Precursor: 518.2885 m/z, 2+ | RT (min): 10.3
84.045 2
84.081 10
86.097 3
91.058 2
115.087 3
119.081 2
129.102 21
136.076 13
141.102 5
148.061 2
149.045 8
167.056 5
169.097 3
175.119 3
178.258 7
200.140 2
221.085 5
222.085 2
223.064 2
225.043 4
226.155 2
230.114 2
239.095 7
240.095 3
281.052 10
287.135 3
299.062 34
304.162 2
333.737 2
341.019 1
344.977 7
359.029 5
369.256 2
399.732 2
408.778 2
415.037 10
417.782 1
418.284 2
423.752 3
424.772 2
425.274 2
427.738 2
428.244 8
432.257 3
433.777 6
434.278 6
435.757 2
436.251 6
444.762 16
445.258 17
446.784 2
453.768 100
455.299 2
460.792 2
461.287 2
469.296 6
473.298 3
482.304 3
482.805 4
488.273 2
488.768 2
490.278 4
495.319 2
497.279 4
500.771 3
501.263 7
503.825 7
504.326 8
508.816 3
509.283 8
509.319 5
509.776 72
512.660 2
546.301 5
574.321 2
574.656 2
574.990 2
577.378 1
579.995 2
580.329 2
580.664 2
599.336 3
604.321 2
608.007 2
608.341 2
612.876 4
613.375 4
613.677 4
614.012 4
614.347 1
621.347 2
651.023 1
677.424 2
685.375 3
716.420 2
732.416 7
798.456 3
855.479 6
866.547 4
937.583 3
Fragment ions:
148.061: y1
304.162: y2
432.257: y3
546.301: y4
490.278: b4
604.321: b5
732.416: b6
444.762: b7++
287.135: y2-NH3
685.375: y5-NH3
798.456: y6-NH3
399.732: y6-NH3++
855.479: y7-NH3
428.244: y7-NH3++
435.757: b7-H2O++
436.251: b7-NH3++
509.283: precursor-H2O++
509.776: precursor-NH3++
84.045: imm. E-H2O
84.081: imm. K-NH3
86.097: imm. L/I
136.076: imm. Y
Sequences that fit:
* YGLRNKRE, 98%
Modifications: none
Chemical formula: C44H74N16O13
Theoretical neutral mass: 1034.5621 Da
Error: +0.3 ppm
Matched intensity: 30%
Backbone bonds with an ion: 4 of 7
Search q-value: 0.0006
Protein's organism: Homo sapiens
Residues whose order the peaks leave open: Y1-R4

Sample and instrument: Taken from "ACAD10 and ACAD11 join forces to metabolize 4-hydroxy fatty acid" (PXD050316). Biological source: Homo sapiens. The sample: material: cell lysate affinity pull-down; extract: anti-HA pull-down. Digestion enzyme: Glu-C. MS instrument: Orbitrap Fusion Lumos | fragmentation: HCD.